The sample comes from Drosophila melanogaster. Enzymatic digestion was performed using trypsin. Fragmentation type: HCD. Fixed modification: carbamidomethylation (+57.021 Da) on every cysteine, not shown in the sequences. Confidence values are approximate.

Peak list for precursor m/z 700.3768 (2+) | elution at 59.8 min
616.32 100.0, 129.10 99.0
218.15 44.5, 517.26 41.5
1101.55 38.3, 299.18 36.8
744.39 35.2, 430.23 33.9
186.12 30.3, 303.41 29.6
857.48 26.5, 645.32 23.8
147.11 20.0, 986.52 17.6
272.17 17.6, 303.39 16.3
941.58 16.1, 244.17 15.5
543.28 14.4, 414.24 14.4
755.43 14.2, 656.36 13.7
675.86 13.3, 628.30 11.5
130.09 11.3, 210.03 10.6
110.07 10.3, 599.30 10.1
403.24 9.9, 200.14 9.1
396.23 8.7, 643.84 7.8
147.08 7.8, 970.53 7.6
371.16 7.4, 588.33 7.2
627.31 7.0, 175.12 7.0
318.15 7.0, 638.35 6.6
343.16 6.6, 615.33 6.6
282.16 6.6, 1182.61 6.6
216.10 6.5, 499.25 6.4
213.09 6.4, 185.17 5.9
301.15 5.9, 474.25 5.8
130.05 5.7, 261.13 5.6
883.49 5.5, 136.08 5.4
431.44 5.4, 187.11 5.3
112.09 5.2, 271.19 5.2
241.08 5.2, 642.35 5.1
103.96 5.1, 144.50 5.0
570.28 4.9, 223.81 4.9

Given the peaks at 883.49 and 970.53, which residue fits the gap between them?
The separation is 87.04, consistent with serine (S) at residue mass 87.03.

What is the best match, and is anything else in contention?
IGKDELVQSPDAK - 0.99

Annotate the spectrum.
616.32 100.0 unassigned, 129.10 99.0 y1-H2O
218.15 44.5 y2, 517.26 41.5 y5
1101.55 38.3 y10, 299.18 36.8 unassigned
744.39 35.2 y7, 430.23 33.9 y4
186.12 30.3 int. GK, 303.41 29.6 unassigned
857.48 26.5 y8, 645.32 23.8 y6
147.11 20.0 y1, 986.52 17.6 y9
272.17 17.6 unassigned, 303.39 16.3 unassigned
941.58 16.1 unassigned, 244.17 15.5 unassigned
543.28 14.4 b5, 414.24 14.4 b4
755.43 14.2 b7, 656.36 13.7 b6
675.86 13.3 unassigned, 628.30 11.5 y6-NH3
130.09 11.3 y1-NH3, 210.03 10.6 unassigned
110.07 10.3 unassigned, 599.30 10.1 unassigned
403.24 9.9 unassigned, 200.14 9.1 y2-H2O
396.23 8.7 b4-H2O, 643.84 7.8 y12++
147.08 7.8 unassigned, 970.53 7.6 b9
371.16 7.4 int. SPDA, 588.33 7.2 unassigned
627.31 7.0 unassigned, 175.12 7.0 unassigned
318.15 7.0 unassigned, 638.35 6.6 b6-H2O
343.16 6.6 unassigned, 615.33 6.6 y11++
282.16 6.6 unassigned, 1182.61 6.6 b11
216.10 6.5 int. QS, 499.25 6.4 y5-H2O
213.09 6.4 int. PD, 185.17 5.9 unassigned
301.15 5.9 int. GKD, 474.25 5.8 unassigned
130.05 5.7 unassigned, 261.13 5.6 unassigned
883.49 5.5 b8, 136.08 5.4 unassigned
431.44 5.4 unassigned, 187.11 5.3 unassigned
112.09 5.2 unassigned, 271.19 5.2 unassigned
241.08 5.2 unassigned, 642.35 5.1 unassigned
103.96 5.1 unassigned, 144.50 5.0 unassigned
570.28 4.9 unassigned, 223.81 4.9 unassigned

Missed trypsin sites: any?
The chain stayed uncut after K3, which makes 1.

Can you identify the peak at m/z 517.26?
m/z 517.26: y5, the last 5 residues (SPDAK), charge 1+.

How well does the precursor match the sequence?
Taking 700.3750 as the calculated m/z, the error equals +2.6 ppm.

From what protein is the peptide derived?
SD01848p (CPT2, Q8MQY1), residues 254 to 266.